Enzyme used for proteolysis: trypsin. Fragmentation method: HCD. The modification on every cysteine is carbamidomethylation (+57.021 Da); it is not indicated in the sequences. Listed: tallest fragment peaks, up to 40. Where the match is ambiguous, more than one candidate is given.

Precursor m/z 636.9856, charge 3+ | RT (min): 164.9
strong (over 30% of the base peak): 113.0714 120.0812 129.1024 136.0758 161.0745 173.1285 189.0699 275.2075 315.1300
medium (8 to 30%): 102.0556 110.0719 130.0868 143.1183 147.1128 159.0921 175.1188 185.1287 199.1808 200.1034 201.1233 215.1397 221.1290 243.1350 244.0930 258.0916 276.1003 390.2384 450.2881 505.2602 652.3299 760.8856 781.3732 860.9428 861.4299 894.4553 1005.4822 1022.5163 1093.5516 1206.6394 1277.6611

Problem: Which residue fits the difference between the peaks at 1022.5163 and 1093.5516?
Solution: A gap of 71.0353 fits alanine (A), residue mass 71.0371.

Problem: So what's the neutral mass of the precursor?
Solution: Multiplying (m/z − 1.00728) by 3 gives a neutral mass of 1907.935 Da.

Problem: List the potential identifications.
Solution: GMSIDQALAQLEFN[+0.9840]DKK
Reliability: 0.99

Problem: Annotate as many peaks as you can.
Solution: 102.06 imm E | 120.08 imm F | 129.10 y1-H2O | 130.09 y1-NH3 | 147.11 y1 | 161.07 a2 | 173.13 SI-CO internal | 185.13 AL internal | 189.07 b2 | 200.10 QA internal | 201.12 SI internal | 215.14 LE-CO internal | 243.14 LE internal | 244.09 DQ internal | 258.09 b3-H2O | 275.21 y2 | 276.10 b3 | 315.13 DQA internal | 390.24 y3 | 505.26 y4 | 652.33 y5 | 760.89 y13^2+ | 781.37 y6 | 860.94 y15^2+ | 894.46 y7 | 1005.48 y8-NH3 | 1022.52 y8 | 1093.55 y9 | 1206.64 y10 | 1277.66 y11

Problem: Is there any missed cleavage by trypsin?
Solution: 1, C-terminal to K16.

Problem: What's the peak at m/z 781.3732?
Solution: The peak at m/z 781.3732 is the ion y6, which here means the last 6 residues (EFNDKK), charge 1+.